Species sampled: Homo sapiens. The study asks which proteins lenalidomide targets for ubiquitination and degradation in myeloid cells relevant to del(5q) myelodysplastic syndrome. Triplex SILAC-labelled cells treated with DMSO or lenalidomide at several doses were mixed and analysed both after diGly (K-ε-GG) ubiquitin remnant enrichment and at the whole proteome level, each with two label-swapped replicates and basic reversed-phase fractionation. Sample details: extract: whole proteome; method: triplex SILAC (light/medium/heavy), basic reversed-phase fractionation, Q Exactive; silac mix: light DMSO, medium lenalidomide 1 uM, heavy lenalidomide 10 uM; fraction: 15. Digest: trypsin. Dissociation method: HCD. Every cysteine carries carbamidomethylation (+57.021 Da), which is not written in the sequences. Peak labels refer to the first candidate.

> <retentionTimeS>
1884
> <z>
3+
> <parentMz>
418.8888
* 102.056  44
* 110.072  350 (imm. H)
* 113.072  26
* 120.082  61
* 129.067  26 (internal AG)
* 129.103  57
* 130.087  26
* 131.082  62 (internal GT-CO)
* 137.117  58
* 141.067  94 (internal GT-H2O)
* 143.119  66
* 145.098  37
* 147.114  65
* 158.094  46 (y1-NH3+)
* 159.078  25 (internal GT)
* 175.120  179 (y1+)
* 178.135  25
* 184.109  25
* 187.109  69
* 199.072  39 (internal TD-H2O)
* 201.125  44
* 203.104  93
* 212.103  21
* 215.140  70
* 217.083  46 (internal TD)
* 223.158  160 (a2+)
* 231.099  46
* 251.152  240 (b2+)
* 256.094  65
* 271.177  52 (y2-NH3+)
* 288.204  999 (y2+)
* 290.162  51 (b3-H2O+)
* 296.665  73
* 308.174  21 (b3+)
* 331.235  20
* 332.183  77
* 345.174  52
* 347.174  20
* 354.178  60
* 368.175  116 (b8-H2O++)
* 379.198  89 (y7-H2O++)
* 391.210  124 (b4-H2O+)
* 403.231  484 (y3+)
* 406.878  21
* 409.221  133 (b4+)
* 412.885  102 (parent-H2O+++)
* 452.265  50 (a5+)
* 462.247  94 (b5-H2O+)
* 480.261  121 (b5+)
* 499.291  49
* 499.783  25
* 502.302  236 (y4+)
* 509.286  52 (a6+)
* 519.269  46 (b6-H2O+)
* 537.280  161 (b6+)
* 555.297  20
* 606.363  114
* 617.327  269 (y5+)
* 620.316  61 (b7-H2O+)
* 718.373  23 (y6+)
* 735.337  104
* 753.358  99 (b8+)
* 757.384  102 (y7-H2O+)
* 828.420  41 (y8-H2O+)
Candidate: HLGTAGTDVDLR [99%]
PTMs: none | Elemental formula: C52H87N17O19 | Theoretical neutral mass: 1253.6364 Da | Precursor mass error: +6.5 ppm | Source protein: FH1/FH2 domain-containing protein 1 (FHOD1, Q9Y613) | Location: 313-324 | Neutral mass: 1253.645 Da